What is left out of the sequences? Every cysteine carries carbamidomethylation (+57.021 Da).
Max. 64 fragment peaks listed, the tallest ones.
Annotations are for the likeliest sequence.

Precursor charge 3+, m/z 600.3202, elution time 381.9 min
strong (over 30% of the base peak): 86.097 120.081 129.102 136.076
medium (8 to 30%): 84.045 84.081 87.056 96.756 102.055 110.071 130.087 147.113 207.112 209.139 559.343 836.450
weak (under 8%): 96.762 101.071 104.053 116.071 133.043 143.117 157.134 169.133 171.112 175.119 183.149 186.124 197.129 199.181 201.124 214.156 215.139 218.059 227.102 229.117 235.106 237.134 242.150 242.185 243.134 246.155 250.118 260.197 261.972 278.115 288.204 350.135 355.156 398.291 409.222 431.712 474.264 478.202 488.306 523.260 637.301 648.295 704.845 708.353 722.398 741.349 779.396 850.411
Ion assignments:
mz,ion
86.097,L/I immonium
136.076,Y immonium
129.102,y1-H2O
84.081,K-NH3 immonium
84.045,E-H2O immonium
147.113,y1
102.055,E immonium
87.056,N immonium
559.343,y5
130.087,y1-NH3
836.450,y7
207.112,internal-YA-CO
260.197,y2
229.117,internal-VE
201.124,internal-VE-CO
850.411,b7
235.106,internal-YA
143.117,internal-GI-CO
133.043,C(cam) immonium
722.398,y6
242.185,b2
218.059,internal-CG
488.306,y4
250.118,internal-NY-CO
171.112,internal-GI
278.115,internal-NY
350.135,internal-YAD
Sequences that fit: {"IKVEYCGINYADILK": "99%"}
PTMs: only the fixed ones
Chemical formula: C82H131N19O24S
Error: +2.9 ppm
Explained intensity: 66%
Bond coverage: 8 of 14
Precursor neutral mass: 1797.939 Da
Order not shown by the fragments: I1-K2, V3-G7, D12-I13

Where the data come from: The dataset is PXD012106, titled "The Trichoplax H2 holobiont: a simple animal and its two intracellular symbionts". The sample material stems from Trichoplax sp. H2. The sample: material: whole animals. The protease here was trypsin. How were the spectra acquired? On Q Exactive, using HCD.